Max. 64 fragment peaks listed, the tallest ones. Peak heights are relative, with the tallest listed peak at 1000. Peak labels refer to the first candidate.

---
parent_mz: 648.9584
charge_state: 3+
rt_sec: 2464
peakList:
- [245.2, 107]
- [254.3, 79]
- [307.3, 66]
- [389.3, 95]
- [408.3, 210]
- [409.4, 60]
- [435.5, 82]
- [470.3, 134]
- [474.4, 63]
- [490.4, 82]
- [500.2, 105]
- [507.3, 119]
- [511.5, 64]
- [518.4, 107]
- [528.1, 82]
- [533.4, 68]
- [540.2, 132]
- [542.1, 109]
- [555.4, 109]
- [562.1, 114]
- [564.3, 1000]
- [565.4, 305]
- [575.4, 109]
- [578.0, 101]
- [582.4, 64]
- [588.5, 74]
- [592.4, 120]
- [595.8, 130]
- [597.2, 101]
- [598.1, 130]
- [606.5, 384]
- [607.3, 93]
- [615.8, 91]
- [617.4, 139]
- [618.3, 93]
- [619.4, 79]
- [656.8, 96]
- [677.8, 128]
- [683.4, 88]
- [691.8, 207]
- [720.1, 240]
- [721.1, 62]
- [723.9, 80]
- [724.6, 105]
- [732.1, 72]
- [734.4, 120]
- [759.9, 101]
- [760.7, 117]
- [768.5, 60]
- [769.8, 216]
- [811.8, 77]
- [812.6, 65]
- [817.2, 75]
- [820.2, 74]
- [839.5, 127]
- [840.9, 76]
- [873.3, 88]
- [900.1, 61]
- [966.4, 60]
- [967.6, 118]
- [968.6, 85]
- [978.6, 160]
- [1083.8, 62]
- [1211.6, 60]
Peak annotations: 307.3 [y2 +C[+57.0215]K], 408.3 [y3 +T], 507.3 [y4 +V], 254.3 [y4++], 564.3 [y5 +G], 734.4 [y7 +VA], 978.6 [y9 +DE], 967.6 [b9], 542.1 [b10++ +D], 1211.6 [b11 +E], 606.5 [b11++], 720.1 [b14++ +VAG], 769.8 [b15++ +V], 820.2 [b16++ +T], 900.1 [b17++ +C[+57.0215]], 617.4 [y6-H2O], 409.4 [y3 13C], 565.4 [y5 13C], 968.6 [b9 13C]
Proposed peptide: GWGVHNC[+57.0215]GVDEVAGVTC[+57.0215]K, 0.99
Modifications: carbamidomethylation on C7 and carbamidomethylation on C17; Monoisotopic mass: 1943.8618 Da; Error: -4.3 ppm; Intensity explained: 46%; Protein: Tequila, isoform G (teq, Q9VSU2); Position in protein: 2315-2332; Species: Drosophila melanogaster; Neutral mass: 1943.853 Da; Residues whose order the peaks leave open: G1-V9, V12-A13

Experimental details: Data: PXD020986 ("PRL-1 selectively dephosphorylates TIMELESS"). Sample: Drosophila melanogaster. Conditions of this sample: strain: S2; material: cells, immunoprecipitated gel band. The peptides result from digestion with trypsin. How were the spectra acquired? On LTQ Orbitrap Elite, using CID. Low-resolution MS/MS; allow 0.5 m/z on fragment masses.